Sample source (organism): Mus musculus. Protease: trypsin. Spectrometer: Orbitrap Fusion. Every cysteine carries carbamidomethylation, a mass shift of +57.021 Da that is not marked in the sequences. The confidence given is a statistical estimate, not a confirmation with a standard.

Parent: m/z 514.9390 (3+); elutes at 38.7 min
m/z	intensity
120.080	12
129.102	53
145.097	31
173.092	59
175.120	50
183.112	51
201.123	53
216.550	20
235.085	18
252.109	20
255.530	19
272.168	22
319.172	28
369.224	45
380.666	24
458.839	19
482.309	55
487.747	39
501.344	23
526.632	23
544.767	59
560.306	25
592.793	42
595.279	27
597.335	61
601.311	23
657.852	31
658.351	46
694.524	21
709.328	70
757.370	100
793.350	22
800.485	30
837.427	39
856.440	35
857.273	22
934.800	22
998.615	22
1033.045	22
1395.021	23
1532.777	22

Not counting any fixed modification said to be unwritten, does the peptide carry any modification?
No, nothing to report.

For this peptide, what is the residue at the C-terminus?
Arginine (R)

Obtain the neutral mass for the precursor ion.
1541.795 Da, where the mass equals 3 times (m/z − 1.00728).

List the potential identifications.
EVLLNHKNEFSGR
Match confidence: 0.99
Other contenders: none

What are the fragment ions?
120.080 [F immonium]; 175.120 [y1]; 201.123 [a2]; 319.172 [y3]; 487.747 [y8(2+)]; 544.767 [y9(2+)]; 592.793 [y10-17(2+)]; 595.279 [y5]; 601.311 [y10(2+)]; 657.852 [y11(2+)]; 658.351 [y11(2+) iso1]; 709.328 [y6]; 837.427 [y7]
Likely co-fragmented peptide: TAVCDIPPR/2 at m/z 514.76, with 173.092 [b2]; 369.224 [y3]; 482.309 [y4]; 597.335 [y5]; 757.370 [y6]; 856.440 [y7]